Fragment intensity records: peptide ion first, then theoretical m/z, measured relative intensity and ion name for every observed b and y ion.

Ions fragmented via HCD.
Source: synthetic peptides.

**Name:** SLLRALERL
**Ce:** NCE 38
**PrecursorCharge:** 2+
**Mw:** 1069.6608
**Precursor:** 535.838
132.10/100 = y1+
201.12/97 = b2+
271.18/43 = b5++
288.20/30 = y2+
470.29/59 = b8++
601.37/68 = y5+
654.43/28 = b6+
783.47/82 = b7+

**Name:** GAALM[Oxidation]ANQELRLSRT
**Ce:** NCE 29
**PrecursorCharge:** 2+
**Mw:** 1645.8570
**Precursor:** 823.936
129.07/17 = b2+
200.10/100 = b3+
276.17/19 = y2+
313.19/33 = b4+
363.20/36 = y3+
460.22/16 = b5+
476.28/46 = y4+
501.79/10 = y8++
531.26/12 = b6+
558.81/14 = y9++
586.30/11 = b11++
594.33/28 = y10++
632.38/9 = y5+
724.39/18 = y12++
745.47/47 = y6+
764.41/96 = b14++

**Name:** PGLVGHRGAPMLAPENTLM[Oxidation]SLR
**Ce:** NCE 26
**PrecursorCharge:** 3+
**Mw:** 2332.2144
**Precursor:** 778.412
155.08/7 = b2+
175.12/6 = y1+
268.17/13 = b3+
367.23/6 = b4+
471.77/6 = b10++
537.29/25 = b11++
538.77/89 = y9++
574.29/18 = y10++
593.83/48 = b12++
629.35/100 = b13++
736.40/6 = y6+
744.88/8 = y13++
845.47/12 = b9+
850.45/16 = y7+
955.49/11 = y17++
979.49/10 = y8+
984.00/11 = y18++
1033.54/10 = y19++
1073.57/6 = b11+
1076.54/83 = y9+
1147.58/12 = y10+
1186.65/15 = b12+
1257.69/48 = b13+

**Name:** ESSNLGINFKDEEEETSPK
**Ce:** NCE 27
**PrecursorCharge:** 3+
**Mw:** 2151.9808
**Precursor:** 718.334
147.11/2 = y1+
217.08/4 = b2+
244.17/7 = y2+
331.20/3 = y3+
418.16/1 = b4+
432.25/3 = y4+
531.24/3 = b5+
561.29/3 = y5+
588.26/2 = b6+
596.27/7 = y10++
669.81/8 = y11++
690.33/9 = y6+
726.83/34 = y12++
783.37/12 = y13++
811.88/100 = y14++
819.37/6 = y7+
868.42/19 = y15++
925.44/8 = y16++
948.42/3 = y8+
968.96/19 = y17++
1012.48/5 = y18++
1063.44/9 = y9+
1191.54/3 = y10+
1338.61/2 = y11+

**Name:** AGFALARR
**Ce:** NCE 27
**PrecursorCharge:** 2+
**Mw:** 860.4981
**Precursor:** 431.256
129.07/9 = b2+
175.12/100 = y1+
258.17/15 = y4++
276.13/70 = b3+
293.69/24 = y5++
331.22/8 = y2+
347.17/40 = b4+
367.23/55 = y6++
395.74/64 = y7++
402.26/34 = y3+
460.26/12 = b5+
515.34/38 = y4+
531.29/5 = b6+
586.38/34 = y5+
687.39/66 = b7+

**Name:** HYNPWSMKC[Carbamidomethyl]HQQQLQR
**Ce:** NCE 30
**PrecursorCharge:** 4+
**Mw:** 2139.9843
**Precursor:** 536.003
175.12/10 = y1+
301.13/19 = b2+
303.18/8 = y2+
349.66/10 = b5++
415.17/28 = b3+
416.26/12 = y3+
452.89/2 = y10+++
469.25/6 = y7++
490.54/2 = b11+++
512.23/22 = b4+
533.23/5 = b12+++
544.32/21 = y4+
549.27/17 = y8++
575.92/2 = b13+++
576.28/13 = y13+++
613.31/19 = y9++
671.28/14 = b10++
672.38/18 = y5+
678.83/22 = y10++
698.30/2 = b5+
722.35/100 = y11++
735.31/2 = b11++
785.34/2 = b6+
800.44/9 = y6+
815.39/7 = y12++
863.92/8 = y13++
937.50/8 = y7+
1097.53/7 = y8+

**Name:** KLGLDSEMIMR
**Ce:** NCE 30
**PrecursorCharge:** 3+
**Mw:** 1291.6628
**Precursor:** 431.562
175.12/27 = y1+
210.13/3 = y3++
242.19/9 = b2+
299.21/3 = b3+
306.16/65 = y2+
412.29/6 = b4+
419.24/88 = y3+
527.32/18 = b5+
550.28/100 = y4+
614.35/18 = b6+
679.33/10 = y5+
743.39/27 = b7+
766.36/5 = y6+
874.43/11 = b8+

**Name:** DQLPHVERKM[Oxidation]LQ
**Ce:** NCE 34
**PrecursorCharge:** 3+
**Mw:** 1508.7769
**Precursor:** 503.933
147.08/18 = y1+
244.09/89 = b2+
260.16/5 = y2+
357.18/5 = b3+
407.20/1 = y3+
460.26/8 = y7++
528.78/44 = y8++
535.29/2 = y4+
552.30/1 = b9++
577.31/100 = y9++
625.82/2 = b10++
633.85/22 = y10++
690.36/1 = b6+
691.39/4 = y5+
820.43/9 = y6+
919.50/16 = y7+
1056.56/4 = y8+
1153.61/1 = y9+

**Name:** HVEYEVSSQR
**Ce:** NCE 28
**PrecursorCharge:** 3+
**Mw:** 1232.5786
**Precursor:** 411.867
175.12/9 = y1+
195.61/1 = y3++
237.13/18 = b2+
239.12/5 = y4++
265.12/1 = b4++
288.66/2 = y5++
303.18/8 = y2+
329.65/2 = b5++
366.18/15 = b3+
390.21/25 = y3+
422.70/1 = b7++
477.24/100 = y4+
529.24/34 = b4+
530.24/9 = b9++
576.31/25 = y5+
658.28/56 = b5+
705.35/1 = y6+
757.35/5 = b6+

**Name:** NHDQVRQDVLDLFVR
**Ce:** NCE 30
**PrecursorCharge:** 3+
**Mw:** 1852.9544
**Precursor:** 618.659
175.12/10 = y1+
252.11/36 = b2+
274.19/1 = y2+
367.14/5 = b3+
375.69/2 = b6++
381.73/1 = y6++
421.26/5 = y3+
439.71/1 = b7++
495.19/2 = b4+
497.23/16 = b8++
534.34/28 = y4+
546.76/9 = b9++
594.26/2 = b5+
603.30/4 = b10++
630.86/9 = y10++
649.37/18 = y5+
660.82/16 = b11++
680.39/10 = y11++
717.36/5 = b12++
744.42/33 = y12++
762.45/18 = y6+
790.89/1 = b13++
801.93/100 = y13++
861.52/11 = y7+
870.46/3 = y14++
993.45/1 = b8+
1092.52/1 = b9+
1104.60/2 = y9+

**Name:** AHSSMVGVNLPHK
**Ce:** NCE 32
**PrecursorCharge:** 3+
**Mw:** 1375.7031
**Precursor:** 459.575
147.11/9 = y1+
209.10/41 = b2+
284.17/20 = y2+
296.14/9 = b3+
304.68/3 = y5++
354.21/5 = y6++
381.22/100 = y3+
383.17/14 = b4+
494.31/9 = y4+
514.21/38 = b5+
608.35/41 = y5+
613.28/8 = b6+
670.30/42 = b7+
707.42/10 = y6+
764.44/43 = y7+
769.37/6 = b8+
863.51/7 = y8+
883.41/6 = b9+

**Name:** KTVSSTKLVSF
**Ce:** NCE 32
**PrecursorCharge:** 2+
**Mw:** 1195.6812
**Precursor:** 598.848
166.09/40 = y1+
230.15/30 = b2+
253.12/100 = y2+
329.22/17 = b3+
352.19/9 = y3+
366.72/3 = b7++
416.25/14 = b4+
423.26/22 = b8++
465.27/2 = y4+
472.79/34 = b9++
503.28/16 = b5+
516.31/17 = b10++
593.37/12 = y5+
604.33/23 = b6+
694.41/10 = y6+
732.43/37 = b7+
781.45/12 = y7+
845.51/37 = b8+
868.48/37 = y8+
944.58/51 = b9+
967.55/34 = y9+
1031.61/4 = b10+
1068.59/30 = y10+

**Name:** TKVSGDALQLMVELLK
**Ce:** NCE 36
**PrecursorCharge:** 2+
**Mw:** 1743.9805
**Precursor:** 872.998
147.11/30 = y1+
230.15/100 = b2+
260.20/32 = y2+
329.22/64 = b3+
373.28/17 = y3+
416.25/3 = b4+
450.74/5 = b9++
502.32/32 = y4+
507.28/12 = b10++
588.30/5 = b6+
601.39/19 = y5+
732.43/25 = y6+
772.42/14 = b8+
822.47/3 = y15++
845.52/20 = y7+
900.48/17 = b9+
973.58/15 = y8+
1013.56/20 = b10+
1086.66/10 = y9+
1144.60/13 = b11+
1157.70/9 = y10+
1272.72/3 = y11+
1329.74/10 = y12+
1372.71/4 = b13+
1416.78/25 = y13+
1515.85/12 = y14+

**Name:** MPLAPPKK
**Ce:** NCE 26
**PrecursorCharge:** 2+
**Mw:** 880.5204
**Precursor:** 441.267
147.11/10 = y1+
229.10/7 = b2+
235.16/2 = y4++
270.68/1 = y5++
275.21/1 = y2+
327.22/2 = y6++
342.18/14 = b3+
368.21/1 = b7++
372.26/3 = y3+
375.75/100 = y7++
413.22/10 = b4+
469.31/49 = y4+
510.27/1 = b5+
540.35/25 = y5+
607.33/1 = b6+
653.43/23 = y6+
735.42/2 = b7+
750.49/36 = y7+